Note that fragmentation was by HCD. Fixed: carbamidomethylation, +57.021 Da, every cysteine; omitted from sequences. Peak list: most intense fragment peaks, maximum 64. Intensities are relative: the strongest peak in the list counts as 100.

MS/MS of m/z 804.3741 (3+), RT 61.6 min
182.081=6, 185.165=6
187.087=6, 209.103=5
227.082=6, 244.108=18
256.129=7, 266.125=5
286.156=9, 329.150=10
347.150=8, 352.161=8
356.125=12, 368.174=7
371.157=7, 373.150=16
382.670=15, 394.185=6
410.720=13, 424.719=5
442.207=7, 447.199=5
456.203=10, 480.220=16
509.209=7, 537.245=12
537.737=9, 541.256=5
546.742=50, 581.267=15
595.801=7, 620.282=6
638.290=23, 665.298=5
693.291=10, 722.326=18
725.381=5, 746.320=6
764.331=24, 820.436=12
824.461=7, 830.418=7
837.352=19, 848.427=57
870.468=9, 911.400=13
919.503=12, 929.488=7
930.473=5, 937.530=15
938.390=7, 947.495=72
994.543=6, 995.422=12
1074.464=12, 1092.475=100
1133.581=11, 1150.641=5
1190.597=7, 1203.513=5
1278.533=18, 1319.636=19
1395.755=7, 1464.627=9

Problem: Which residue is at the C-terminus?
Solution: That is tyrosine (Y).

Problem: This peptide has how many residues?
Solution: The peptide is 22 residues long.

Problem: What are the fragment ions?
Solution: y(1) 182.081, y(2) 329.150, y(4) 537.245, y(5) 665.298, y(6) 722.326, y(7) 837.352, y(9) 995.422, y(10) 1092.475, y(10) 2+ 546.742, y(12) 1278.533, y(13) 1464.627, b(3) 352.161, b(4) 480.220, b(5) 581.267, b(6) 638.290, b(7) 2+ 368.174, b(8) 848.427, b(8) 2+ 424.719, b(9) 947.495, b(10) 1133.581, b(11) 1190.597, b(11) 2+ 595.801, b(12) 1319.636, y(10)-H2O 1074.464, y(10)-H2O 2+ 537.737, y(11)-H2O 1203.513, b(6)-H2O 620.282, b(8)-H2O 830.418, b(9)-H2O 929.488, b(9)-NH3 930.473, a(8) 820.436, a(9) 919.503, internal HA 209.103, internal WG 244.108, internal TGP 256.129, internal HQ 266.125, internal VW 286.156, internal PGTN(+0.98) 371.157, internal WGE 373.150, internal GQHA 394.185

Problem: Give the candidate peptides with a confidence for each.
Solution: VDHQTGPIVWGEPGTN(+0.98)GQHAFY
Reliability: 99%
Also possible: -

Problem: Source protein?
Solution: Glucose-6-phosphate isomerase (GPI, P06744), residues 371 to 392.

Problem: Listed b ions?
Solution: b3, b4, b5, b6, b7, b8, b9, b10, b11 and b12.

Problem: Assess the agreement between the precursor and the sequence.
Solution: Error in ppm: +1.1 (calculated m/z 804.3732).